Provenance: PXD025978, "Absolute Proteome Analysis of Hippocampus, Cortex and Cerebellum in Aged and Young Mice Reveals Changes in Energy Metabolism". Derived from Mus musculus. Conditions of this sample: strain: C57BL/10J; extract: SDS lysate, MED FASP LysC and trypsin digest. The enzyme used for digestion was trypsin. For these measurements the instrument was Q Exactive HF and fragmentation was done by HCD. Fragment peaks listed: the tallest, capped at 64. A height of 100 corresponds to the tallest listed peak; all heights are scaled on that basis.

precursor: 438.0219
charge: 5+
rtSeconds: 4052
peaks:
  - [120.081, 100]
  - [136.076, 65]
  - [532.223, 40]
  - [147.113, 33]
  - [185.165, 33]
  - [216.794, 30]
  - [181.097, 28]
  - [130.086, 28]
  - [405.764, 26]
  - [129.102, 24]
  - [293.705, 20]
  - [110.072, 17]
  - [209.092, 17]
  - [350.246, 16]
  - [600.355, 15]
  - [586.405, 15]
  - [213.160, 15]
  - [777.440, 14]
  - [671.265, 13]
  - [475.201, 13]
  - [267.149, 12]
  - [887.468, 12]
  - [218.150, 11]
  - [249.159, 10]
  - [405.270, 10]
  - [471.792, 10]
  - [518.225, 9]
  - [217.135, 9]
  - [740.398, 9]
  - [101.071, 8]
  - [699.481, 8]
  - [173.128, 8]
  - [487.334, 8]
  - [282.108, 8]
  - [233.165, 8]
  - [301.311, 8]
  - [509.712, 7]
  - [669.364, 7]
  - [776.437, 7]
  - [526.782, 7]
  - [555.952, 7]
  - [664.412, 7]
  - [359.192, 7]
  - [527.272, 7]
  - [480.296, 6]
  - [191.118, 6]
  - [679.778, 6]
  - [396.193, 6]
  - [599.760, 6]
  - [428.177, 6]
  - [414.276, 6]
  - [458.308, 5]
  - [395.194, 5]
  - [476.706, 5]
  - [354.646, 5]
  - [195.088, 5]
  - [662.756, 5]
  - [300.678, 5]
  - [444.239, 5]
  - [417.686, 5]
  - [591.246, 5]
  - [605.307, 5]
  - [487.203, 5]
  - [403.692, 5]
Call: EPFFHGHDNYDQLVRIAK, probability 0.90
Mods: none
Calculated mass: 2185.0705 Da
Mass error: +1.2 ppm
Matched intensity: 62%
Bond coverage: 8 of 17
From protein: Casein kinase II subunit alpha (Csnk2a1, Q60737)
Protein positions: 230-247
Taxon: Mus musculus
Observed mass: 2185.073 Da
Fragment annotation: 147.113 [y1]; 218.150 [y2]; 487.334 [y4]; 586.405 [y5]; 293.705 [y5²⁺]; 699.481 [y6]; 350.246 [y6²⁺]; 414.276 [y7²⁺]; 471.792 [y8²⁺]; 555.952 [y14³⁺]; 129.102 [y1-H2O]; 130.086 [y1-NH3]; 405.764 [y7-NH3²⁺]; 209.092 [b2-H2O]; 417.686 [b7-H2O²⁺]; 475.201 [b8-H2O²⁺]; 532.223 [b9-H2O²⁺]; 671.265 [b11-H2O²⁺]; 185.165 [internal LV-CO]; 195.088 [internal HG]; 213.160 [internal LV]; 101.071 [Q immonium]; 110.072 [H immonium]; 120.081 [F immonium]; 136.076 [Y immonium]